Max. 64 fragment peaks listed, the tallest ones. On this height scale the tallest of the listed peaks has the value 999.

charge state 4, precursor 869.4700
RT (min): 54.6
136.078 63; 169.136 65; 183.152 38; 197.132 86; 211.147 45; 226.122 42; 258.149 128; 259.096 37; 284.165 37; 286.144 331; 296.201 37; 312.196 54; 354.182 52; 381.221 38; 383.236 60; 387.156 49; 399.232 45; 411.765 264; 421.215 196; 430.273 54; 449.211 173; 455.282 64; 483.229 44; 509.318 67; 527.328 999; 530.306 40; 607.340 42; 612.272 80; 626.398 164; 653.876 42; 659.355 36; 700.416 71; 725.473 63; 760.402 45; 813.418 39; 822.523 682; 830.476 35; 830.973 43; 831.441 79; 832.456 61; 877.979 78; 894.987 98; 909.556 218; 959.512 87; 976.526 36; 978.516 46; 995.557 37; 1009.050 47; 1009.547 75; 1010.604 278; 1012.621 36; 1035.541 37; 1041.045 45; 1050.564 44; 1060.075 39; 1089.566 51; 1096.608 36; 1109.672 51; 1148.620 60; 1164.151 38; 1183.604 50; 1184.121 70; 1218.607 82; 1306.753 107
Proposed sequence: N(+0.98)GIYPLTAFGLPRPQQPQQEEVTSPVVPPSVK
Assignment confidence: 90%
Elemental formula: C158H248N40O48; Backbone bonds with an ion: 17 of 31; Protein: Nuclear receptor-binding protein (NRBP1, Q9UHY1); Residues: 399-430; Organism: Homo sapiens; Residues the ladder does not order: N1-I3, P5-L6, P12-Q16, P17-E21, P29-K32
Interpreted peaks:
136.078 63 = immonium Y; 169.136 65 = int PV-CO; 183.152 38 = int PL-CO; 197.132 86 = int PV; 211.147 45 = int PL; 226.122 42 = int PQ; 258.149 128 = a3; 259.096 37 = int EE; 284.165 37 = int SPV; 286.144 331 = b3; 296.201 37 = int PVV; 312.196 54 = int PLT; 354.182 52 = int PQQ; 381.221 38 = int VPPS; 383.236 60 = int PLTA; 387.156 49 = int QEE; 399.232 45 = ?; 411.765 264 = y8++; 421.215 196 = a4; 430.273 54 = y4; 449.211 173 = b4; 455.282 64 = y9++; 483.229 44 = int PQQE; 509.318 67 = y5-H2O; 527.328 999 = y5; 530.306 40 = int PLTAF; 607.340 42 = int PRPQQ; 612.272 80 = int PQQEE; 626.398 164 = y6; 653.876 42 = ?; 659.355 36 = b6; 700.416 71 = ?; 725.473 63 = y7; 760.402 45 = b7; 813.418 39 = ?; 822.523 682 = y8; 830.476 35 = ?; 830.973 43 = ?; 831.441 79 = b8; 832.456 61 = ?; 877.979 78 = b16++; 894.987 98 = ?; 909.556 218 = y9; 959.512 87 = ?; 976.526 36 = ?; 978.516 46 = b9; 995.557 37 = ?; 1009.050 47 = ?; 1009.547 75 = ?; 1010.604 278 = y10; 1012.621 36 = ?; 1035.541 37 = b10; 1041.045 45 = ?; 1050.564 44 = ?; 1060.075 39 = ?; 1089.566 51 = ?; 1096.608 36 = ?; 1109.672 51 = y11; 1148.620 60 = b11; 1164.151 38 = y21++; 1183.604 50 = b21++; 1184.121 70 = ?; 1218.607 82 = ?; 1306.753 107 = ?

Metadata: The biological source of the sample is Homo sapiens. Digest: trypsin. Note that fragmentation was by HCD.